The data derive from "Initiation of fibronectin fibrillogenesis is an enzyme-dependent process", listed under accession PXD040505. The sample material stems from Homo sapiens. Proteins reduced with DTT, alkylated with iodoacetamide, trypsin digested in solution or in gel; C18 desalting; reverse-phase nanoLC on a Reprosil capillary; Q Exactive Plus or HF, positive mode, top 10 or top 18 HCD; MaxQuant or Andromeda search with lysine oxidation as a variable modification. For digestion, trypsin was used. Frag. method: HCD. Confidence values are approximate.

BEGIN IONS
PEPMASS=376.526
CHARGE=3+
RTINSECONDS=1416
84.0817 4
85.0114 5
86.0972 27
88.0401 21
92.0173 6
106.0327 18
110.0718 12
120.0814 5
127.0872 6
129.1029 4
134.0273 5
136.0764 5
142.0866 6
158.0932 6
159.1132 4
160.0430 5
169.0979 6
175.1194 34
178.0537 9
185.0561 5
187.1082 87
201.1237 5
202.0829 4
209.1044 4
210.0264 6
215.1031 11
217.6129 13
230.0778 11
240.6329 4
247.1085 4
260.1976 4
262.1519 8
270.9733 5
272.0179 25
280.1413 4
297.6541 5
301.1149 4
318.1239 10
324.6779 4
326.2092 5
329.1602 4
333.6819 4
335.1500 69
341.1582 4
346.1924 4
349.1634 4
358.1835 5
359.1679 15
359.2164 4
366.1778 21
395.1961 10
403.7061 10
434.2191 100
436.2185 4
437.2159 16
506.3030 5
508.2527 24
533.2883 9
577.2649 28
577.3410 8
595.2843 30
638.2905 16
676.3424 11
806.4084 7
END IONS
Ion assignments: {"y1 +R": 175.1194, "y2 +C[+57.0215]": 335.1500, "y3 +V": 434.2191, "y3²⁺": 217.6129, "y4 +V": 533.2883, "b3 +DLH": 366.1778, "b4 +A": 437.2159, "b5 +A": 508.2527, "b6 +S": 595.2843, "y1-NH3": 158.0932, "y2-NH3": 318.1239, "b7-H2O": 676.3424, "a1": 88.0401, "a2": 201.1237, "SV-CO internal": 159.1132, "SV-H2O internal": 169.0979, "SV internal": 187.1082, "HA internal": 209.1044, "HAA internal": 280.1413, "imm. L/I": 86.0972, "imm. H": 110.0718}
Match: DLHAASVVC[+57.0215]R (confident, 99%)
Modifications: carbamidomethylation on C9
Theoretical neutral mass: 1126.5553 Da
Share of listed intensity explained: 62%
Bond coverage: 7 of 9
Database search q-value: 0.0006
Neutral mass: 1126.556 Da